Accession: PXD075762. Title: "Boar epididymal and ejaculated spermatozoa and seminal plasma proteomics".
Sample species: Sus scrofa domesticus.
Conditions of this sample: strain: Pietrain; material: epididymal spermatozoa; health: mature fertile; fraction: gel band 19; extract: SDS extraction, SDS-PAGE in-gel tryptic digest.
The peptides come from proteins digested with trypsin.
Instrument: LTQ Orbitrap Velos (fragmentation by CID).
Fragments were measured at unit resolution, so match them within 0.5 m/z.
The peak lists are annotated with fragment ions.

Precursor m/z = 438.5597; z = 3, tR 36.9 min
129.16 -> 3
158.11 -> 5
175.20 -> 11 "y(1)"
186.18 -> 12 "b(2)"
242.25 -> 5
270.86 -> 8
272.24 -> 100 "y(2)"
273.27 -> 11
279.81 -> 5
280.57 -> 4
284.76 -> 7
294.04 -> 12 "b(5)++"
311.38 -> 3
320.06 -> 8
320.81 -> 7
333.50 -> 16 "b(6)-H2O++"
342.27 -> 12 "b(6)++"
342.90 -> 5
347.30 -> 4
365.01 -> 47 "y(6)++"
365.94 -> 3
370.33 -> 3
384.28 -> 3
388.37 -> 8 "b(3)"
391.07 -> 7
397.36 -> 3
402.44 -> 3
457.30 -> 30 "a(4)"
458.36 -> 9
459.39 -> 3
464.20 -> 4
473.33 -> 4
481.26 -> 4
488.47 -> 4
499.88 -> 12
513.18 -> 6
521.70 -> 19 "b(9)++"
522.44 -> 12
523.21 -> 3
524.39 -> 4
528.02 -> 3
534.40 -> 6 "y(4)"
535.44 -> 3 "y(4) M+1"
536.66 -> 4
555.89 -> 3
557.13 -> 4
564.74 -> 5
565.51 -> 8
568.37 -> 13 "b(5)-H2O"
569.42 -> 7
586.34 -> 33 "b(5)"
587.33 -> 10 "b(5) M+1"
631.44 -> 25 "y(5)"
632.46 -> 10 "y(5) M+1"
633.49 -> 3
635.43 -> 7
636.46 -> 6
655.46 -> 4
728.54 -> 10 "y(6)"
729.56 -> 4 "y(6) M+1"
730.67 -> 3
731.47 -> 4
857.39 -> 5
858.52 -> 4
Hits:
1. GKW[Oxidation]PTPPFDPR - 65%
2. GKWP[Oxidation]TPPFDPR - 10%
3. other - 25%